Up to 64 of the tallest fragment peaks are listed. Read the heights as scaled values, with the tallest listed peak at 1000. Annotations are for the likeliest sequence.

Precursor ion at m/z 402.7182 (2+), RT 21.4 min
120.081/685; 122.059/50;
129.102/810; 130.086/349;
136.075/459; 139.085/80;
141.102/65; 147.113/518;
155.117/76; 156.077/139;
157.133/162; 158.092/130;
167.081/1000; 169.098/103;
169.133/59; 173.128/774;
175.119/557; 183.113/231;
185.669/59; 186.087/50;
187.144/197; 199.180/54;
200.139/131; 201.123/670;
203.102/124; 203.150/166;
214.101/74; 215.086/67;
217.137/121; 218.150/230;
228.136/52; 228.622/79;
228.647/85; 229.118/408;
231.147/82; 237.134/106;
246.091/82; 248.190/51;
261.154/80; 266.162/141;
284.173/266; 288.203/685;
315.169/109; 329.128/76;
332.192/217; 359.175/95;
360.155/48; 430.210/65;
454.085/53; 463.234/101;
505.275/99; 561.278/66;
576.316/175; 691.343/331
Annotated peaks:
y1-H2O: 129.102
y1-NH3: 130.086
y1: 147.113
y2-H2O: 200.139
a2: 201.123
y2: 218.150
b2: 229.118
y3-NH3: 315.169
y3: 332.192
internal-LMN: 359.175
internal-LMNA: 430.210
y4: 463.234
y5: 576.316
y6: 691.343
Call: IDLMNAK 99%
Mods: none
Formula: C34H61N9O11S
Mass error: +0.9 ppm
Cleavages seen: 6 of 6
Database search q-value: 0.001

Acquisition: The protease here was trypsin. Acquisition: HCD on Q Exactive HF.